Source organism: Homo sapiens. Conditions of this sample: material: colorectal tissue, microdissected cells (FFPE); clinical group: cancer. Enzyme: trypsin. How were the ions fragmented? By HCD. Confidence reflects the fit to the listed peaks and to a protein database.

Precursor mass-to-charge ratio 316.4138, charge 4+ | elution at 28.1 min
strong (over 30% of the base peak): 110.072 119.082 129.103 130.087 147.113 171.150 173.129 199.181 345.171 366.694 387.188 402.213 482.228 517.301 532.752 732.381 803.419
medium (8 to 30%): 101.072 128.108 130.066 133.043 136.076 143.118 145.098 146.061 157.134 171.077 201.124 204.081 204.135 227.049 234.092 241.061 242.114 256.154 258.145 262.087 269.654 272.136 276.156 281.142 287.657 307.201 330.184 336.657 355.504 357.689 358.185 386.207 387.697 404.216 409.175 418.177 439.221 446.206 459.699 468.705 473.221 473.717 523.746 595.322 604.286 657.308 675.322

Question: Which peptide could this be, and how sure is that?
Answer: VVTC(cam)AHRYEK
Match probability: 99%
Next best: none

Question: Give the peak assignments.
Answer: y1+ = 147.113; y2+ = 276.156; y3+ = 439.221; y4+ = 595.322; y5+ = 732.381; y5++ = 366.694; y6+ = 803.419; y6++ = 402.213; y7++ = 482.228; y8++ = 532.752; y8+++ = 355.504; y1-H2O+ = 129.103; y1-NH3+ = 130.087; y2-H2O+ = 258.145; y5-H2O++ = 357.689; y5-NH3++ = 358.185; y7-H2O++ = 473.221; y7-NH3++ = 473.717; y8-H2O++ = 523.746; a2+ = 171.150; VT-CO internal = 173.129; VT internal = 201.124; TC(cam)-CO internal = 234.092; TC(cam) internal = 262.087; imm H = 110.072; imm C(cam) = 133.043; imm Y = 136.076

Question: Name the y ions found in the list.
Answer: y1, y2, y3, y4, y5, y6, y7 and y8.

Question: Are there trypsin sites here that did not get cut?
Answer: The chain stayed uncut after R7, which makes 1.